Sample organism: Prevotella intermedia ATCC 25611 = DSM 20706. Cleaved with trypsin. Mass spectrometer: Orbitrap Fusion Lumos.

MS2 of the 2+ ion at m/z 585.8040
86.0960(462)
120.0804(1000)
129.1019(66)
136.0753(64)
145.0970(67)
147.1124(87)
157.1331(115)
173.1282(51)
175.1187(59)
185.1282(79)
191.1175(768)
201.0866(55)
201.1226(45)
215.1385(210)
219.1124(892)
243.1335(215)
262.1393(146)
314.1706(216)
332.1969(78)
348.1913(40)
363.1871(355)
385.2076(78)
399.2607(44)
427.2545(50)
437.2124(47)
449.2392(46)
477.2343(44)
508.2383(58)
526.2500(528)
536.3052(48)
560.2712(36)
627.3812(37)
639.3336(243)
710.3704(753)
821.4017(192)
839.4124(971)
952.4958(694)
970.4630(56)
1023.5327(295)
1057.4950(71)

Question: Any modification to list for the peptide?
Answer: None to report.

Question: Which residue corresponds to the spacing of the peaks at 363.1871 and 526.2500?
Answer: Gap: 163.0629 | Match: tyrosine (Y) | Residue mass: 163.0633

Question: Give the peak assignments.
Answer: {"Imm-F": 120.0804, "y7": 839.4124, "b2": 219.1124, "a2": 191.1175, "y6": 710.3704, "y8": 952.4958, "y4": 526.2500, "Imm-L/I": 86.0960, "y3": 363.1871, "y9": 1023.5327, "y5": 639.3336, "int(AIE)": 314.1706, "int(IE)": 243.1335, "int(IE-CO)": 215.1385, "y7-H2O": 821.4017, "y2": 262.1393, "int(AI-CO)": 157.1331, "y1": 147.1124, "int(AI)": 185.1282, "b3": 332.1969, "int(AIEA)": 385.2076, "y1-H2O": 129.1019, "Imm-Y": 136.0753, "y4-H2O": 508.2383, "int(EA)": 201.0866, "int(IEAI)": 427.2545, "int(AIYT)": 449.2392, "int(EAIY)": 477.2343, "int(AIY)": 348.1913}

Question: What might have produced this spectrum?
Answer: FAIEAIYTDK [99%]

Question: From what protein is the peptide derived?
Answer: Por secretion system protein (CTM62_12825, A0A2D3LAM2), residues 465 to 474; it is shared, with other genes numbering 10.